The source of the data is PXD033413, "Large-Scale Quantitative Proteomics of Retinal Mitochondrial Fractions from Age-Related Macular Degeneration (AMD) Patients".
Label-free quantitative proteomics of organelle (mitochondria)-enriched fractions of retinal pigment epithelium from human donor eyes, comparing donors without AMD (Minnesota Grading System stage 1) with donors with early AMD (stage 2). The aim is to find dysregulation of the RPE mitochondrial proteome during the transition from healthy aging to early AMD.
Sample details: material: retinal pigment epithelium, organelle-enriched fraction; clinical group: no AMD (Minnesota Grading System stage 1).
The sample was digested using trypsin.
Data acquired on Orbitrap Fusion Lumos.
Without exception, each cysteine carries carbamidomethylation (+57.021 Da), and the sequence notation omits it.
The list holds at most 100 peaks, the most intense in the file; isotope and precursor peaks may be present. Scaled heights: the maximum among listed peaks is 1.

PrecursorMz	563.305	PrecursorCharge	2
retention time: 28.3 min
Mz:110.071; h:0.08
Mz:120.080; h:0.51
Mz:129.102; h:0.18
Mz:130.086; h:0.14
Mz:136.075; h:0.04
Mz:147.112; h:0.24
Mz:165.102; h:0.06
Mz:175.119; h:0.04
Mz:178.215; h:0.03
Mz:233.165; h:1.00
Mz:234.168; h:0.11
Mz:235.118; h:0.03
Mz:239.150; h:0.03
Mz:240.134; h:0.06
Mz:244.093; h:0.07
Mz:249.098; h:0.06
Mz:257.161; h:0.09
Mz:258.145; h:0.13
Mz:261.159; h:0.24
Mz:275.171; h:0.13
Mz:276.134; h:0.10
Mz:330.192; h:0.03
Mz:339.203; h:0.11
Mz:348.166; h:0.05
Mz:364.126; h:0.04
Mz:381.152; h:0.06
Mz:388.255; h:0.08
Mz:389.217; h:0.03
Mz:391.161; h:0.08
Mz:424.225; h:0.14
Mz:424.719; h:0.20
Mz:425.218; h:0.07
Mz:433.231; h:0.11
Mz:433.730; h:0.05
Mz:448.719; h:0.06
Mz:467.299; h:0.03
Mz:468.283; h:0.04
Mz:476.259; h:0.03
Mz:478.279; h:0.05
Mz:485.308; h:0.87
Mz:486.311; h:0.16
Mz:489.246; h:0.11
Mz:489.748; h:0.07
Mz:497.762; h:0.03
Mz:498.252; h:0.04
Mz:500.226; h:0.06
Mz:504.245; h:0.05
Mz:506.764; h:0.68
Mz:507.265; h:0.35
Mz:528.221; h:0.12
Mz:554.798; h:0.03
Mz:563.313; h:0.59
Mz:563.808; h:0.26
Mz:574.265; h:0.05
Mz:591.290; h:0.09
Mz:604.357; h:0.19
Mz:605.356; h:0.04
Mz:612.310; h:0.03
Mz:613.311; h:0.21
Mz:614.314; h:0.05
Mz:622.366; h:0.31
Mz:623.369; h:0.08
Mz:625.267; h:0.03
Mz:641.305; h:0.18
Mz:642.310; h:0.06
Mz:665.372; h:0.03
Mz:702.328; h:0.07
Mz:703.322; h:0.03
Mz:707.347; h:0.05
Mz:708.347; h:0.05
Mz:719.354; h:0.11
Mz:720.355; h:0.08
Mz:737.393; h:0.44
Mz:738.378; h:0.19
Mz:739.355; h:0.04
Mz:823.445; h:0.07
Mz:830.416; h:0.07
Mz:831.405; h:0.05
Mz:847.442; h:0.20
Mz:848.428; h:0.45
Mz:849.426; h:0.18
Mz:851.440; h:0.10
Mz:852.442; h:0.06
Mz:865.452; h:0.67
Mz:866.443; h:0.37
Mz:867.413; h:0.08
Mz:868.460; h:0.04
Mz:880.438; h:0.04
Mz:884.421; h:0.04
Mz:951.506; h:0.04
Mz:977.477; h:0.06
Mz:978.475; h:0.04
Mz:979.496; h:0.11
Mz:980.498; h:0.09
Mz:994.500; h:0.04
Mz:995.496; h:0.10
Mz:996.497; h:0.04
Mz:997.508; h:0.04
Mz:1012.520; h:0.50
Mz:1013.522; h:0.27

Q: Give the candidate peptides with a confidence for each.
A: IFQDHPLQK
Assignment confidence: almost certain

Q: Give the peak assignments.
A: 147.112 y1, 275.171 y2, 388.255 y3, 485.308 y4, 622.366 y5, 737.393 y6, 865.452 y7, 433.231 y7++, 1012.520 y8, 506.764 y8++, 261.159 b2, 389.217 b3, 504.245 b4, 641.305 b5, 851.440 b7, 979.496 b8, 129.102 y1-H2O, 130.086 y1-NH3, 257.161 y2-H2O, 258.145 y2-NH3, 467.299 y4-H2O, 468.283 y4-NH3, 847.442 y7-H2O, 848.428 y7-NH3, 424.225 y7-H2O++, 424.719 y7-NH3++, 995.496 y8-NH3, 497.762 y8-H2O++, 498.252 y8-NH3++, 233.165 a2, 613.311 a5, 823.445 a7, 951.506 a8, 554.798 p-NH3++, 235.118 HP internal, 244.093 QD internal, 276.134 FQ internal, 339.203 PLQ internal, 381.152 QDH internal, 391.161 FQD internal, 476.259 HPLQ internal, 528.221 FQDH internal, 110.071 immonium H, 120.080 immonium F, 234.168 a2 13C, 425.218 y7-NH3++ 13C, 433.730 y7++ 13C, 486.311 y4 13C, 507.265 y8++ 13C, 614.314 a5 13C, 623.369 y5 13C, 642.310 b5 13C, 849.426 y7-NH3 13C, 852.442 b7 13C, 980.498 b8 13C, 996.497 y8-NH3 13C, 997.508 y8-NH3 13C2, 1013.522 y8 13C

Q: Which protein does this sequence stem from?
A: Band 3 anion transport protein (SLC4A1, P02730), residues 543 to 551.

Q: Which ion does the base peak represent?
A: That's a2 at m/z 233.165, in other words the first 2 residues (IF), charge 1+, minus CO.